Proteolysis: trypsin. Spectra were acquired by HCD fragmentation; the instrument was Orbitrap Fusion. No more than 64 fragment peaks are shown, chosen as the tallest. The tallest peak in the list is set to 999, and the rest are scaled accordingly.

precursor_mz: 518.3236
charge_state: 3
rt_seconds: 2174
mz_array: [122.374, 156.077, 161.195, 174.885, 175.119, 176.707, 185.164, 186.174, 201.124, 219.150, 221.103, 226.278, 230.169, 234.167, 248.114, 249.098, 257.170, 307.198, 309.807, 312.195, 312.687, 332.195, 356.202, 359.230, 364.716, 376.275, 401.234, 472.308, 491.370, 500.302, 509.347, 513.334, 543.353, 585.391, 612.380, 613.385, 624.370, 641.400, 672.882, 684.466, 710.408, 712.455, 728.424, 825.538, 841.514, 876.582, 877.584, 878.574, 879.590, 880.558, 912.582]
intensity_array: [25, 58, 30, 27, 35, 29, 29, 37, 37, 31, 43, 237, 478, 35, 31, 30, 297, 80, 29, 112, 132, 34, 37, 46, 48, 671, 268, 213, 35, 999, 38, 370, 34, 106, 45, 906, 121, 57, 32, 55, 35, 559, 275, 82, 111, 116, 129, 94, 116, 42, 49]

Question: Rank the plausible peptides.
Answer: [+229.1629]-GNVLVLSQHK[+229.1629], probability 99%

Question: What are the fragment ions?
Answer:
mz,ion
376.28,y1
513.33,y2
257.17,y2++
728.42,y4
364.72,y4++
841.51,y5
401.23,b2
500.30,b3
613.39,b4
712.46,b5
825.54,b6
624.37,y3-NH3
312.69,y3-NH3++
710.41,y4-H2O
356.20,y4-NH3++
472.31,a3
585.39,a4
201.12,LS internal
230.17,cleaved tag

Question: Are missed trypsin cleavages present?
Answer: None.

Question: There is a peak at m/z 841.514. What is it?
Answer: The identity of the m/z 841.514 peak is y5: the last 5 residues (LSQHK), charge 1+.

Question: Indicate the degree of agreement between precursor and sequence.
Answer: m/z (calc) = 518.3240; error = -0.8 ppm.